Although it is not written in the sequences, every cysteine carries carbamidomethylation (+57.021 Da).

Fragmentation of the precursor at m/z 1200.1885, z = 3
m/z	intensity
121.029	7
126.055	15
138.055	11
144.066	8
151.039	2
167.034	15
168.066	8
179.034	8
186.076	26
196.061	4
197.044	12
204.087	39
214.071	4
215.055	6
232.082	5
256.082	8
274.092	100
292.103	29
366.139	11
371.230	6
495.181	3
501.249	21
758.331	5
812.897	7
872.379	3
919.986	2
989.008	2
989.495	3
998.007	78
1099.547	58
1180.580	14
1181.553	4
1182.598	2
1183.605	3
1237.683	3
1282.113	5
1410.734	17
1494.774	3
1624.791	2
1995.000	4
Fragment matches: nothing assigned
Match: no reliable match
Precursor neutral mass: 3597.544 Da

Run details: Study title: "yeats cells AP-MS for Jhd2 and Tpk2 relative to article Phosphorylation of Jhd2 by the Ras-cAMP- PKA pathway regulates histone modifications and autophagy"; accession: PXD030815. The sample under study is from Saccharomyces cerevisiae. Experimental condition: material: affinity-purified protein complexes from cell lysate; medium: YPD rich medium; time: grown to OD600 1.0; extract: anti-FLAG or IgG bead affinity purification, on-bead trypsin digest. The protease used was trypsin. Instrument and fragmentation method: Q Exactive HF, HCD.